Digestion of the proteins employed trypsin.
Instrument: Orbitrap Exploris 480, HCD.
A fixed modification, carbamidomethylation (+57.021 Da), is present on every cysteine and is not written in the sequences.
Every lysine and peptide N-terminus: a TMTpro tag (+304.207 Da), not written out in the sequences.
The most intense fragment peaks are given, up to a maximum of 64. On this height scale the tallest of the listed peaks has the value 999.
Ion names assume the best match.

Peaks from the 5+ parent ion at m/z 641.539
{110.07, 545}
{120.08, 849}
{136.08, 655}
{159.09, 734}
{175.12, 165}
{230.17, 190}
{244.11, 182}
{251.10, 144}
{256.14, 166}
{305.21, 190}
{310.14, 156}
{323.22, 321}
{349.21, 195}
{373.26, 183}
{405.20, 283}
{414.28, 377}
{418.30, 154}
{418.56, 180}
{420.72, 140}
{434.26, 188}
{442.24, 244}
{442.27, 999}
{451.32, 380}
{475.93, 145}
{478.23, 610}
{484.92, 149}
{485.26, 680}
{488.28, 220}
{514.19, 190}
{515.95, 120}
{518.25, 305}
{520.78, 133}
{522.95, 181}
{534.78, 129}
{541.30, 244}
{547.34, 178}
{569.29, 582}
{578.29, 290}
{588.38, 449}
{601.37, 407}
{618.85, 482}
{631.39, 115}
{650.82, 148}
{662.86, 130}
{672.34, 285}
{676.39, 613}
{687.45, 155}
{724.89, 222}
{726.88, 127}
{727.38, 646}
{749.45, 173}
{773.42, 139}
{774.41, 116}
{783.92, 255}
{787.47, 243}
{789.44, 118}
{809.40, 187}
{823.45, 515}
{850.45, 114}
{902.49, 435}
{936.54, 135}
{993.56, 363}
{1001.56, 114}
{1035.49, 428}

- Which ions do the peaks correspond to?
  y1 451.32, y2 588.38, y3 687.45, y8(2+) 618.85, y10(2+) 724.89, y11(2+) 773.42, y11(3+) 515.95, b1 434.26, b2 547.34, b3 676.39, b4 823.45, b5 936.54, b6 993.56, internal PPD 310.14, imm. H 110.07, imm. F 120.08, imm. Y 136.08, imm. W 159.09, tag ion 305.21

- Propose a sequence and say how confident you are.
  1. ELEFLGWYTTGGPPDPSDIHVHK	99%

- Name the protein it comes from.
  COP9 signalosome complex subunit 6 (COPS6, Q7L5N1), residues 118 to 140.